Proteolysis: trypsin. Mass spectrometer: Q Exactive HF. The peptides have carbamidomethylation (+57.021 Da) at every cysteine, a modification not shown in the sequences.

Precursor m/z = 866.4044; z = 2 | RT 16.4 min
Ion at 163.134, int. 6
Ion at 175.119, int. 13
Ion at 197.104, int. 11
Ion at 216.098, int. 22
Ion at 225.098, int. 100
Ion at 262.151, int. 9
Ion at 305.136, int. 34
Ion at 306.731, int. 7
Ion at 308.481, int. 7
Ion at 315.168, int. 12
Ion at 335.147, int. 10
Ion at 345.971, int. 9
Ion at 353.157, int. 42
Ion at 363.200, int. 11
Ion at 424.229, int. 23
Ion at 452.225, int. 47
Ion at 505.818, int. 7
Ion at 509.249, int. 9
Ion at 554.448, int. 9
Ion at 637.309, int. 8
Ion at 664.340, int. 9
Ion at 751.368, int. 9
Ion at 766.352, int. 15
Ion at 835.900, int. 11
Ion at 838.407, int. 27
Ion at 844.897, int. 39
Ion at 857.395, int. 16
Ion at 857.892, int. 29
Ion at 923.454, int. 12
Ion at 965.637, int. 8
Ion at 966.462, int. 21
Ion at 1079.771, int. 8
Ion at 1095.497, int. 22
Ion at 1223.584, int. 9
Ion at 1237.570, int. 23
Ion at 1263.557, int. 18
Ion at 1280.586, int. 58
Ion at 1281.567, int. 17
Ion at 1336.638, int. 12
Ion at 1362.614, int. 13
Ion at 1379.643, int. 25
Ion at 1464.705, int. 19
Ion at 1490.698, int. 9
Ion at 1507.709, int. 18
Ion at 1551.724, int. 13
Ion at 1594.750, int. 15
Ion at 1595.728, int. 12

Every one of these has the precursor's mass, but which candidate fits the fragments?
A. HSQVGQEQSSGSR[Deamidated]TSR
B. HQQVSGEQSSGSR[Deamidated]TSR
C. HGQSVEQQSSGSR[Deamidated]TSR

The answer is A.

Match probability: 0.90
Assigned peaks: 225.10 (b_2), 1280.59 (y_12), 452.23 (b_4), 353.16 (b_3), 857.89 (p-NH3^2), 838.41 (y_8), 1379.64 (y_13), 424.23 (a_4), 1095.50 (y_10), 216.10 (int SQ), 966.46 (y_9), 1263.56 (y_12-NH3), 1507.71 (y_14), 857.40 (p-H2O^2), 1594.75 (y_15), 766.35 (b_7), 1362.61 (y_13-NH3), 175.12 (y_1), 315.17 (int SQV), 363.20 (y_3), 197.10 (a_2), 335.15 (b_3-H2O), 664.34 (y_6), 751.37 (y_7), 1490.70 (y_14-NH3), 262.15 (y_2), 1223.58 (y_11), 509.25 (b_5), 637.31 (b_6)